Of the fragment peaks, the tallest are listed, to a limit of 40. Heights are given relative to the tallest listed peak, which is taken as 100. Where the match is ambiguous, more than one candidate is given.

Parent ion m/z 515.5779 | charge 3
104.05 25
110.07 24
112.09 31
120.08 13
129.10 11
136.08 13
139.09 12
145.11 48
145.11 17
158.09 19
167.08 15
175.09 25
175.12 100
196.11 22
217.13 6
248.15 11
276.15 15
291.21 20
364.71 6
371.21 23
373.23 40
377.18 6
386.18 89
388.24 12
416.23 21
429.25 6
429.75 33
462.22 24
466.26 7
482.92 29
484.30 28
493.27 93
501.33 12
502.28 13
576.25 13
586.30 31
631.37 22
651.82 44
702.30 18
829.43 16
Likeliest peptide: [iTRAQ4plex]-MADGGGS[Phospho]PFLGRR (0.99)
Error: +2.0 ppm; Share of listed intensity explained: 60%; Backbone bonds with an ion: 7 of 12; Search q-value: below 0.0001; Protein match: Vinexin (Sorbs3, Q9R1Z8); Organism: Mus musculus
Fragment annotation:
imm M 104.05
imm R-NH3 112.09
imm F 120.08
tag ion 145.11
y1-NH3 158.09
y1 175.12
a1 248.15
b1 276.15
y6-NH3++ 364.71
y3-NH3 371.21
y6++ 373.23
y3 388.24
b3 462.22
precursor-H3PO4+++ 482.92
y4-NH3 484.30
y10-H3PO4++ 493.27
y4 501.33
b5 576.25
y12-H3PO4++ 586.30
y5-NH3 631.37
b7-H3PO4 702.30

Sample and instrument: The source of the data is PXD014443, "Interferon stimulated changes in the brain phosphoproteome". Source species: Mus musculus. Sample details: material: primary astrocytes; extract: singly phosphorylated peptides; fraction: 2. Proteolysis: trypsin. Data were collected on Q Exactive.